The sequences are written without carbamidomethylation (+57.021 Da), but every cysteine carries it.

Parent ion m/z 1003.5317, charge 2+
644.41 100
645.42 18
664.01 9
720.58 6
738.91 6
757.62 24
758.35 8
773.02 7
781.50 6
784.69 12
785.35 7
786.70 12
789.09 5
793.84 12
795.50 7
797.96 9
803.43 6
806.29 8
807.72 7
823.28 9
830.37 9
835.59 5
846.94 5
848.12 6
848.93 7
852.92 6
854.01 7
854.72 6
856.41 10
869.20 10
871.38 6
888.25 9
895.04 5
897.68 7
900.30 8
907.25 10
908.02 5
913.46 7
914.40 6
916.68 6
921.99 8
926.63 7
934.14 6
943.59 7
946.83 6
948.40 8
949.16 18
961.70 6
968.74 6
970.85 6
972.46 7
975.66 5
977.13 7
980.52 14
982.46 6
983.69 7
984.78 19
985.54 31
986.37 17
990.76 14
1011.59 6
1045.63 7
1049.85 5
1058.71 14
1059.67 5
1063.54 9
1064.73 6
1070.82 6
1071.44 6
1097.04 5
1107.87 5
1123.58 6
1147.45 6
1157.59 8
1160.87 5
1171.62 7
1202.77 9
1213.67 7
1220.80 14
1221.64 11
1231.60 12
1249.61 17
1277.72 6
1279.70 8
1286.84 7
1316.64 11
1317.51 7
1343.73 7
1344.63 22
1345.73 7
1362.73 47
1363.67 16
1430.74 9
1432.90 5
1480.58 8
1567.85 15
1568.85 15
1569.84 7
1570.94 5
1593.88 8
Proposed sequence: LWIYSGDLDSVIPLTGTR (confidence 99%)
Modifications: none; Precursor error: -1.6 ppm; Matched intensity: 36%; Bonds covered: 10 of 17; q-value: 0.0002; Taxon: Ceratopteris richardii; Observed mass: 2005.049 Da; Order taken from the database: L1-I3, P13-R18
Peaks accounted for:
- y6, 644.41
- b6, 720.58
- y7, 757.62
- b7, 835.59
- y8, 856.41
- y9-NH3, 926.63
- y9, 943.59
- b8, 948.40
- b9-H2O, 1045.63
- y10, 1058.71
- y10+i, 1059.67
- b9, 1063.54
- b9+i, 1064.73
- y11, 1171.62
- b11-H2O, 1231.60
- b11, 1249.61
- y12, 1286.84
- y13, 1343.73
- b12-H2O, 1344.63
- b12-H2O+i, 1345.73
- b12, 1362.73
- b12+i, 1363.67
- y14, 1430.74
- y15, 1593.88

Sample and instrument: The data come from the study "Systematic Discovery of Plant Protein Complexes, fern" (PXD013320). The origin of the sample is Ceratopteris richardii. Recorded for this sample: run type: fraction series; material: frond extract; extract: native extract, size exclusion chromatography. Protease: trypsin. The mass spectrometer used for acquisition was Orbitrap Fusion. Expect fragment mass errors of up to 0.5 m/z.